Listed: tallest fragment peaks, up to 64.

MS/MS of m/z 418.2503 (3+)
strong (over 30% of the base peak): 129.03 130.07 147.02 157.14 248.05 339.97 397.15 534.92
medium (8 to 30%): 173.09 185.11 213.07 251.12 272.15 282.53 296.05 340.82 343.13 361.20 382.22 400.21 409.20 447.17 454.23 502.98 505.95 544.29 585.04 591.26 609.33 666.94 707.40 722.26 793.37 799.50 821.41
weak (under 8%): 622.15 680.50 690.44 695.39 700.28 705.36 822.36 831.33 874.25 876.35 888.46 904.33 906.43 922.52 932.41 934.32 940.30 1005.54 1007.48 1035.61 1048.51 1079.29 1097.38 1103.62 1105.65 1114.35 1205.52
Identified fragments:
ion	m/z
y(1)	147.02
y(2)	248.05
y(7)	799.50
y(7)^2	400.21
y(9)^2	534.92
b(2)	185.11
b(4)	454.23
b(5)^2	296.05
b(6)^2	339.97
b(7)	793.37
b(7)^2	397.15
b(8)	906.43
b(9)	1005.54
b(9)^2	502.98
y(1)-H2O	129.03
b(8)-H2O	888.46
a(2)	157.14
b(5) or y(10)^2	591.26
ID: AIIRHSDLVTK
Reliability: secure, 99%
PTMs: none | Formula: C55H97N17O16 | Monoisotopic mass: 1251.7299 Da | Precursor error: -0.7 ppm | Backbone bonds with an ion: 8 of 10 | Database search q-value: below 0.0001 | Protein's organism: Mus musculus | Order taken from the database: A1-I2, I3-R4

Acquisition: Protease used: trypsin. Acquisition details: instrument Orbitrap Fusion, fragmentation HCD. The fragment scans are low resolution (about ±0.5 m/z).